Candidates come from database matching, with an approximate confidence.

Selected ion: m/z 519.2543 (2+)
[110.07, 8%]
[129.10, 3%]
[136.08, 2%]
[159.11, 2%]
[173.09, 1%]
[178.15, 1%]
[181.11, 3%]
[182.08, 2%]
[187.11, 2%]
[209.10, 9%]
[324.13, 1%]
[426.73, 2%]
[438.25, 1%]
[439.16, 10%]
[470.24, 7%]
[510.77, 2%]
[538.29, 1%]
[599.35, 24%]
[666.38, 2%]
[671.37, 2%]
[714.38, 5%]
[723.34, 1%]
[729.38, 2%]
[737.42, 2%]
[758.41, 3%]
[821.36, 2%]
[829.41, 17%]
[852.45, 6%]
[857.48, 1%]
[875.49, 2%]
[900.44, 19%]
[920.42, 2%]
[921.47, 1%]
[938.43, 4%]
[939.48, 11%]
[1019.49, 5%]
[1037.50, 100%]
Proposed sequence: HADDPERVV
P(correct): 99%
Elemental formula: C43H68N14O16; Matched intensity: 75%; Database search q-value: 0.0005; Residues the ladder does not order: P5-R7
Identified fragments: 1037.50 p, 599.35 y5, 900.44 y8, 829.41 y7, 439.16 b4, 209.10 b2, 110.07 imm H, 714.38 y6, 181.11 a2, 821.36 b7, 920.42 b8, 324.13 b3
Looks chimeric with: VSDAKLDKY (2+), giving 182.08 y1, 187.11 b2, 538.29 y4, 666.38 y5, 729.38 b7, 737.42 y6, 852.45 y7, 857.48 b8, 939.48 y8

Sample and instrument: Source organism: Homo sapiens. Conditions of this sample: strain: HCT116; material: colon cancer cells. The analysis was done without digesting the sample with a protease. MS used: Orbitrap Fusion Lumos.